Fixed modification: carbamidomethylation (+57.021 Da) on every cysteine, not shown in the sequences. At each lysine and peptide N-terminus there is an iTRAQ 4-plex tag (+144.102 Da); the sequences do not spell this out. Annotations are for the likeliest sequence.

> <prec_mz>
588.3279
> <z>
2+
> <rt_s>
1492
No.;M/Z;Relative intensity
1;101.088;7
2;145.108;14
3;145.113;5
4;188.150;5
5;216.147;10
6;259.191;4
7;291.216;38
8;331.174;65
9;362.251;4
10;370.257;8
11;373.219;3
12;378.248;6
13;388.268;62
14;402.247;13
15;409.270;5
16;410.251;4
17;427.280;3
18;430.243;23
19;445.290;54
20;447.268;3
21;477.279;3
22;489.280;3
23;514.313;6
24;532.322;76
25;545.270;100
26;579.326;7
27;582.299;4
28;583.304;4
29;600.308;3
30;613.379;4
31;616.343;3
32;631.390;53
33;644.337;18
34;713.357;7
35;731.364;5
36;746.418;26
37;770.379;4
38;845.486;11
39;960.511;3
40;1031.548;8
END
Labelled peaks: 291.216 [y1 +K], 388.268 [y2 +P], 445.290 [y3 +G], 532.322 [y4 +S], 631.390 [y5 +V], 746.418 [y6 +D], 845.486 [y7 +V], 960.511 [y8 +D], 216.147 [b1 +A], 331.174 [b2 +D], 430.243 [b3 +V], 545.270 [b4 +D], 644.337 [b5 +V], 731.364 [b6 +S], 370.257 [y2-H2O], 427.280 [y3-H2O], 514.313 [y4-H2O], 613.379 [y5-H2O], 713.357 [b6-H2O], 770.379 [b7-H2O], 188.150 [a1], 402.247 [a3], 616.343 [a5], 579.326 [p-H2O++], 145.108 [cleaved tag]
Candidate peptides:
- ADVDVSGPK, 99%
Modified residues: only the fixed ones | Formula: C45[13C]6H86N12[15N]2O17 | Theoretical neutral mass: 1174.6437 Da | Mass error: -2.1 ppm | Intensity explained: 90% | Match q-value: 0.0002 | Organism: Homo sapiens | Precursor neutral mass: 1174.641 Da | Stretches of unproven order: none

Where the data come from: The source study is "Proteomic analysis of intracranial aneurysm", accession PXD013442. The material is from Homo sapiens. The digesting enzyme was trypsin. Spectra were recorded on LTQ Orbitrap using HCD fragmentation.